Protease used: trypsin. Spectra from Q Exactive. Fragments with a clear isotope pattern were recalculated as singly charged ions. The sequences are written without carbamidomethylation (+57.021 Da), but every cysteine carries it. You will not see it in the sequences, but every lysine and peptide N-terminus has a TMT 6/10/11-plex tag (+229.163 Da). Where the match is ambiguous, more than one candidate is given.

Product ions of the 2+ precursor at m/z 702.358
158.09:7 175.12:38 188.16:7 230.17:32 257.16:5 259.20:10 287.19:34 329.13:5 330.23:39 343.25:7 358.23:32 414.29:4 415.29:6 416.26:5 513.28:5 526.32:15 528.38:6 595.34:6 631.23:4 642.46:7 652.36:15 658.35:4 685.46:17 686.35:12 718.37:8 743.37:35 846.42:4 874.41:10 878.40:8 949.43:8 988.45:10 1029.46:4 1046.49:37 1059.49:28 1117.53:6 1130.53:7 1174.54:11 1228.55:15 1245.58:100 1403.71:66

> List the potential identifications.
1. GAPACGMNAAVR, probability 0.99

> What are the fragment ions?
175.12 (y1) | 416.26 (y4) | 718.37 (y7) | 878.40 (y8) | 949.43 (y9) | 1046.49 (y10) | 1117.53 (y11) | 287.19 (b1) | 358.23 (b2) | 526.32 (b4) | 686.35 (b5) | 743.37 (b6) | 874.41 (b7) | 988.45 (b8) | 1059.49 (b9) | 1130.53 (b10) | 158.09 (y1-NH3) | 257.16 (y2-NH3) | 513.28 (y5-NH3) | 1029.46 (y10-NH3) | 259.20 (a1) | 330.23 (a2) | 658.35 (a5) | 846.42 (a7) | 1403.71 (precursor) | 329.13 (internal PAC) | 631.23 (internal PACGMN) | 230.17 (cleaved tag)

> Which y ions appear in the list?
y1, y4, y7, y8, y9, y10 and y11.

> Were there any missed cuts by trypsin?
None present.

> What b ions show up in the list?
b1, b2, b4, b5, b6, b7, b8, b9 and b10.